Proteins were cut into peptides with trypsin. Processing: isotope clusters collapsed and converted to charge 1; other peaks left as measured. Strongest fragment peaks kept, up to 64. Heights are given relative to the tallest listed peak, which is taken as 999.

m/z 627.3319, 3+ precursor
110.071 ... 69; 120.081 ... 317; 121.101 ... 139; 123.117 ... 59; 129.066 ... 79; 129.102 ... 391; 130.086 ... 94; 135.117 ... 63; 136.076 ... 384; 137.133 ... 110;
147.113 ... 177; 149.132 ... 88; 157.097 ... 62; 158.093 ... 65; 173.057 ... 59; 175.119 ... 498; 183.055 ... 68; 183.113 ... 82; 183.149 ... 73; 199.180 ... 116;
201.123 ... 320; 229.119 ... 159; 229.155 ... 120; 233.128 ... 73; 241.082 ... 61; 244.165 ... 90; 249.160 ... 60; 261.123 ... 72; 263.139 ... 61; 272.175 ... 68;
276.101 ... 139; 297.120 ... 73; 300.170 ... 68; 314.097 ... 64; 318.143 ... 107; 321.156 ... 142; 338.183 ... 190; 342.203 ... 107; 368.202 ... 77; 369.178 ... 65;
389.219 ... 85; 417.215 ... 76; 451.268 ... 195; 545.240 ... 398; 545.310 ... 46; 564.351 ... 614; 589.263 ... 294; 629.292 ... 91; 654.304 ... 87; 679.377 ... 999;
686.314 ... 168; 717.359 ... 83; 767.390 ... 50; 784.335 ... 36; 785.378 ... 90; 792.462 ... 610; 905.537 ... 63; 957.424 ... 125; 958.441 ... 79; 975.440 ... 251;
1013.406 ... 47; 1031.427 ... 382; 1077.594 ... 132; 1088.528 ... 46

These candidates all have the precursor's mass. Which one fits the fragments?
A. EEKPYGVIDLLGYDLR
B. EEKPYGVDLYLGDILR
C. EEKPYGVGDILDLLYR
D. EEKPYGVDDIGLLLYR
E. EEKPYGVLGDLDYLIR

C, i.e. EEKPYGVGDILDLLYR. Matching the b and y ions to the spectrum gives 2 for A, 2 for B, 10 for C, 5 for D and 6 for E.

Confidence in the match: 99%
Labelled peaks:
679.377,y5
564.351,y4
792.462,y6
175.119,y1
129.102,int(GV-CO)
136.076,imm. Y
201.123,int(DI-CO)
589.263,int(PYGVGD)
975.440,b9
451.268,y3
338.183,y2
686.314,b6-H2O
229.119,int(DI)
321.156,y2-NH3
1077.594,y9
957.424,b9-H2O
342.203,int(DIL)
318.143,int(PYG)
629.292,b5-H2O
785.378,b7-H2O
389.219,int(KPY)
417.215,int(PYGV)
233.128,int(PY-CO)
261.123,int(PY)
158.093,y1-NH3
369.178,b3-H2O
905.537,y7
157.097,int(GV)
241.082,b2-H2O
173.057,int(GD)
1088.528,b10